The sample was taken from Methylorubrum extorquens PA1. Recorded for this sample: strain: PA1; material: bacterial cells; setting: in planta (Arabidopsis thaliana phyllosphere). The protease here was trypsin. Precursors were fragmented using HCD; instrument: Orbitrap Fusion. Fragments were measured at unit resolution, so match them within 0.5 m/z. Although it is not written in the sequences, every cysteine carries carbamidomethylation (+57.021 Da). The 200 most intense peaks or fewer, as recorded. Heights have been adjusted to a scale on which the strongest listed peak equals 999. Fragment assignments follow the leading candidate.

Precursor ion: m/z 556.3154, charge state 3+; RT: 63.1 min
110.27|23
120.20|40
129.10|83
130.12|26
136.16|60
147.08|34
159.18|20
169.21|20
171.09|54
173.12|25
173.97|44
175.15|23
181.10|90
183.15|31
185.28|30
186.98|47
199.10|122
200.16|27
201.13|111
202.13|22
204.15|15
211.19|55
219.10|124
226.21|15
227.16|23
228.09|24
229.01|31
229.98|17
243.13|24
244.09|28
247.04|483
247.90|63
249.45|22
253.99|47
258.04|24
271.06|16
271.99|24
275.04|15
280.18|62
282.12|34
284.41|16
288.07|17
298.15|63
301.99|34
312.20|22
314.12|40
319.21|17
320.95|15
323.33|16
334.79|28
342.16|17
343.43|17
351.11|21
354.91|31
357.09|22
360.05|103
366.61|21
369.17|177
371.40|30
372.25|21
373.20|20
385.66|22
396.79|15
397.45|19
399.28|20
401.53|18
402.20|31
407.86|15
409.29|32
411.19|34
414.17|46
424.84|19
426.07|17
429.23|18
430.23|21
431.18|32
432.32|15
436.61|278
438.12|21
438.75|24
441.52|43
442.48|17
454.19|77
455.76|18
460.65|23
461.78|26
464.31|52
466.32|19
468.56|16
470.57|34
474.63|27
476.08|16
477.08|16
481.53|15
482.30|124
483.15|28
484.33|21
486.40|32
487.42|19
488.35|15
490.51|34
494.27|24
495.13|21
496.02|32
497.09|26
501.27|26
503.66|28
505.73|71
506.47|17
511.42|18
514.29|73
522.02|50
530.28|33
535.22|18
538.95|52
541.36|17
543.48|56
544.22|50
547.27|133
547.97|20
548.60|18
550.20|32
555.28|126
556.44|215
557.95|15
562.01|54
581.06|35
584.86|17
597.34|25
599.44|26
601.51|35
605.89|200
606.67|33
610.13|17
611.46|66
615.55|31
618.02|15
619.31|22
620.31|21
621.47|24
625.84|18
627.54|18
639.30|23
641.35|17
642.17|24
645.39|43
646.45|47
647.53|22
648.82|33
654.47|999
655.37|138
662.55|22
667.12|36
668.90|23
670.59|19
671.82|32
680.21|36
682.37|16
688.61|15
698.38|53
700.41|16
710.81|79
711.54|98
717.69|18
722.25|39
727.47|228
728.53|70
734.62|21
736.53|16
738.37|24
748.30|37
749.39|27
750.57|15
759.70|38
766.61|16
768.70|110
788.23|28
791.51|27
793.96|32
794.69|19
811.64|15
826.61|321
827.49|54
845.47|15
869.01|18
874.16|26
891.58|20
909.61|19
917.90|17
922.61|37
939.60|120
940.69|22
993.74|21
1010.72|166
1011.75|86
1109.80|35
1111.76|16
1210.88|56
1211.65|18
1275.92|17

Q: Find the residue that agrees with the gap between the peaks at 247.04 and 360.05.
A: Between the peaks lies a gap of 113.01, matching leucine or isoleucine (L/I), for which the residue mass is 113.08.

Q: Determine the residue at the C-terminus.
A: Lysine, symbol K.

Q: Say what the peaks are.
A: y1 +K (147.08), y5 (514.29), y7 +GR (727.47), y8 +V (826.61), y9 +I (939.60), y10 +A (1010.72), y11 +V (1109.80), y12 2+ +T (605.89), y13 2+ +P (654.47), y13 3+ (436.61), y15 2+ +DL (768.70), b2 +MD (247.04), b3 +L (360.05), y1-H2O (129.10), a2 (219.10), y8 iso1 (827.49), y10 iso1 (1011.75)

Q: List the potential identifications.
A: MDLPTVAIVGRPNVGK - 0.99

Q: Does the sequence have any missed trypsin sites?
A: No site was missed.

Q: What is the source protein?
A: GTPase Der (engA, A0A1S1P018), residues 1 to 16.

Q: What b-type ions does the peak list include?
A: b2 and b3.

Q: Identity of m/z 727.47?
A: Ion: y7. m/z: 727.47. Corresponds to the last 7 residues (GRPNVGK), charge 1+.